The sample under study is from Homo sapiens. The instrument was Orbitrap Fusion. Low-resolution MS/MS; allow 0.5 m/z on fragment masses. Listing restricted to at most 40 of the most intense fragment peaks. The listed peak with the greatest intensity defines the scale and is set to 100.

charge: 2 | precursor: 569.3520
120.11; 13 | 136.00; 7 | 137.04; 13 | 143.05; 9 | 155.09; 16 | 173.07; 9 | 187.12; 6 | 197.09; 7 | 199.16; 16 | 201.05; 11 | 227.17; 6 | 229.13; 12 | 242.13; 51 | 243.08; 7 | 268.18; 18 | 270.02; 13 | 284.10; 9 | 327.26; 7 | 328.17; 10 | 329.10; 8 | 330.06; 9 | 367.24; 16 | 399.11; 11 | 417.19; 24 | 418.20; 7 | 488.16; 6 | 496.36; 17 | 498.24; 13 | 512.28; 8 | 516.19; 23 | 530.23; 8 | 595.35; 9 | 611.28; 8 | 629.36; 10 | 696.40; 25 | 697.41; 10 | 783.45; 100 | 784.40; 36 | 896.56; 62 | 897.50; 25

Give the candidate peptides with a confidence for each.
AGIISTVEVLK[+8.0142]
Probability: 0.99

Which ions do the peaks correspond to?
137.04 → y1-H2O
155.09 → y1
242.13 → b3
268.18 → y2
327.26 → a4
367.24 → y3
496.36 → y4
595.35 → y5
696.40 → y6
697.41 → y6 isotope
783.45 → y7
784.40 → y7 isotope
896.56 → y8
897.50 → y8 isotope

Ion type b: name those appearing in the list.
b3.

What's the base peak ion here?
m/z 783.45 is labelled y7, which refers to the last 7 residues (STVEVLK), charge 1+.